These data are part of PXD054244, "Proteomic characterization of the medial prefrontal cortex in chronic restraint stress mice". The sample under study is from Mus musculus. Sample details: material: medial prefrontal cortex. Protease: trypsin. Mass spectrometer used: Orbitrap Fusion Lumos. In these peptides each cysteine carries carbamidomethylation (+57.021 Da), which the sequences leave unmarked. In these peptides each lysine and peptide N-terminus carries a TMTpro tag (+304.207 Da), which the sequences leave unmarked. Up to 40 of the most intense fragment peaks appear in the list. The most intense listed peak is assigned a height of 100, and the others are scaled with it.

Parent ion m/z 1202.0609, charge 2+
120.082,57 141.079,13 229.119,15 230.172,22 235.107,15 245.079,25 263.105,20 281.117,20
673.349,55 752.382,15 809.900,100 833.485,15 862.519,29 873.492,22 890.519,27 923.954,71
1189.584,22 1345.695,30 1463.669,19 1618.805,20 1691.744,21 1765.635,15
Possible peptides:
* RVWGSPGGEDTGDLDEFDF - probable
Molecular formula: C100[13C]7H152N24[15N]2O37 | Bonds covered: 6 of 18 | Taxon: Mus musculus | Precursor neutral mass: 2402.107 Da | Order not fixed by the main ion series: R1-S5, P6-D10, T11-G12, L14-D15, E16-F17, D18-F19
Peak annotations:
120.082,57(imm F) 141.079,13(?) 229.119,15(int(DL)) 230.172,22(?) 235.107,15(?) 245.079,25(int(ED)) 263.105,20(y(2)-18) 281.117,20(y(2))
673.349,55(b(10)(2+)) 752.382,15(b(12)(2+)) 809.900,100(b(13)(2+)) 833.485,15(?) 862.519,29(?) 873.492,22(b(5)-17) 890.519,27(b(5)) 923.954,71(b(15)(2+))
1189.584,22(?) 1345.695,30(b(10)) 1463.669,19(?) 1618.805,20(b(13)) 1691.744,21(?) 1765.635,15(?)